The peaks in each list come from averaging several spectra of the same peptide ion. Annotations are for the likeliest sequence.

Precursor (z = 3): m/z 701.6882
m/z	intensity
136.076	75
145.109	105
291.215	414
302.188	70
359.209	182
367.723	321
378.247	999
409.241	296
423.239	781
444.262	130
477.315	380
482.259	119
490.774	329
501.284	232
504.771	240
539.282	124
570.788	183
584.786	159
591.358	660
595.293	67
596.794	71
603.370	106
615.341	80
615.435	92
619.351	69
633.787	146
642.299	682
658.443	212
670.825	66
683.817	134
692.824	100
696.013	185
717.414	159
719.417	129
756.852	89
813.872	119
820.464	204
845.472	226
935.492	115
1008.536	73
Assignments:
y1 +K[iTRAQ4plex]: 291.215
y2 +S: 378.247
y3 +V: 477.315
y4 +N: 591.358
y5 +Q: 719.417
y6 +T: 820.464
y7 +D: 935.492
b3 +[iTRAQ4plex]-K[iTRAQ4plex]GE: 603.370
b3²⁺: 302.188
b4 +N: 717.414
b4²⁺: 359.209
b5 +Q: 845.472
b5²⁺: 423.239
b6 +Y: 1008.536
b6²⁺: 504.771
b7²⁺ +C[Carbamidomethyl]: 584.786
b8²⁺ +D: 642.299
b9²⁺ +T: 692.824
b10²⁺ +Q: 756.852
b11²⁺ +N: 813.872
b8-NH3²⁺: 633.787
b9-H2O²⁺: 683.817
prec-NH3³⁺: 696.013
immonium Y: 136.076
cleaved tag: 145.109
Peptide candidates:
1) [iTRAQ4plex]-K[iTRAQ4plex]GENQYC[Carbamidomethyl]DTQNVSK[iTRAQ4plex], 99%
Mods: an iTRAQ 4-plex tag on the N-terminus, an iTRAQ 4-plex tag on K1, carbamidomethylation on C7 and an iTRAQ 4-plex tag on K14
Share of listed intensity explained: 73%
Backbone bonds with an ion: 11 of 13

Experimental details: organism=Plasmodium falciparum. Spectra were acquired by HCD fragmentation.